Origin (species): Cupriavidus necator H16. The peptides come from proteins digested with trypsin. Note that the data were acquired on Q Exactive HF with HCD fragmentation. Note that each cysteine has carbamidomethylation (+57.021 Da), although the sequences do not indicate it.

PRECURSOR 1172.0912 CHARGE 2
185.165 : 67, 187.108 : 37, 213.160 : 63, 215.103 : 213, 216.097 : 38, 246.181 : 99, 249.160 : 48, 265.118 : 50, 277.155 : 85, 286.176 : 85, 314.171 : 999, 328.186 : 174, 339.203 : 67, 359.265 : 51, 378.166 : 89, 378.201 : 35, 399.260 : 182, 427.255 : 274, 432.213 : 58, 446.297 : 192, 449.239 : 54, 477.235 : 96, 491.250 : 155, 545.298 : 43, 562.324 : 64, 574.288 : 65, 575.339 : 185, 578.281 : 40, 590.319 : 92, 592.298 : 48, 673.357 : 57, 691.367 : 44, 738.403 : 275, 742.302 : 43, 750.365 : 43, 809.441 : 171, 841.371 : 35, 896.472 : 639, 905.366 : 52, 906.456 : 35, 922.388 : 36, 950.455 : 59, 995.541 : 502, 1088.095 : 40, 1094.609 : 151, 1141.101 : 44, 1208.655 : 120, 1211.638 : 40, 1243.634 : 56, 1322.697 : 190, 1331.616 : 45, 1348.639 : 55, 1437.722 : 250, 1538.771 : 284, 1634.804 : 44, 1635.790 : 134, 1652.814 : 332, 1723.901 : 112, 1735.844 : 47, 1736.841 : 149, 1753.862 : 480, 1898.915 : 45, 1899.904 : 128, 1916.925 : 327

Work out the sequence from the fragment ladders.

Given a precursor m/z of 1172.0912 and a charge of 2+, the neutral mass equals 2342.168 Da.

Reading from the C-terminal end, the y series starts at water plus a proton (19.018):
y2 246.181: +227.163 = perhaps K + V (order unknown)
y3 359.265: +113.084 = L/I
y4 446.297: +87.032 = S
y5 575.339: +129.042 = E
y6 738.403: +163.064 = Y
y7 809.441: +71.038 = A
y8 896.472: +87.031 = S
y9 995.541: +99.069 = V
y10 1094.609: +99.068 = V
y11 1208.655: +114.046 = N
y12 1322.697: +114.042 = N
y13 1437.722: +115.025 = D
y14 1538.771: +101.049 = T
y15 1652.814: +114.043 = N
y16 1753.862: +101.048 = T
y17 1916.925: +163.063 = Y
The whole peptide (MH+) lies 426.25 above the last y ion, matching an unresolved gap

Stepping through the b ions from the N-terminus, beginning from a proton (1.007):
b2 215.103: +214.096 = perhaps D + V (order unknown)
b3 314.171: +99.068 = V
b4 427.255: +113.084 = L/I
b5 590.319: +163.064 = Y
b6 691.367: +101.048 = T
b8 906.456: +215.089 = perhaps N + T, or Q + S (order unknown)
b 1348.639: +442.183 = an unresolved gap

That gives (214.096 Da)VLYTNTDNNVVSAYESL(227.163 Da); these steps do not settle the rest. L is written for L/I.

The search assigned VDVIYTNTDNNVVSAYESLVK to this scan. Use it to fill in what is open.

214.096 Da is VD, whose residues add up to 214.095.
227.163 Da is VK, whose residues add up to 227.163.
Total: 2342.164 Da calculated, 2342.168 Da from the precursor.

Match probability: 99%
Peak identities: 314.171 [b3], 896.472 [y8], 995.541 [y9], 1753.862 [y16], 1652.814 [y15], 1916.925 [y17], 1538.771 [y14], 738.403 [y6], 427.255 [b4], 1437.722 [y13], 215.103 [b2], 446.297 [y4], 1322.697 [y12], 575.339 [y5], 399.260 [a4], 328.186 [internal DVI], 809.441 [y7], 491.250 [internal DVIY], 1094.609 [y10], 1736.841 [y16-NH3], 1635.790 [y15-NH3], 1899.904 [y17-NH3], 1208.655 [y11], 246.181 [y2], 590.319 [b5], 277.155 [internal IY], 286.176 [a3], 185.165 [internal VI-CO], 562.324 [a5], 213.160 [internal VI], 950.455 [y17-NH3²⁺], 673.357 [b6-H2O], 1348.639 [b12], 359.265 [y3], 265.118 [internal YT], 249.160 [internal IY-CO], 1735.844 [y16-H2O], 1331.616 [b12-NH3], 1898.915 [y17-H2O], 1634.804 [y15-H2O], 691.367 [b6], 216.097 [internal TN], 187.108 [a2], 906.456 [b8], 378.201 [internal IYT]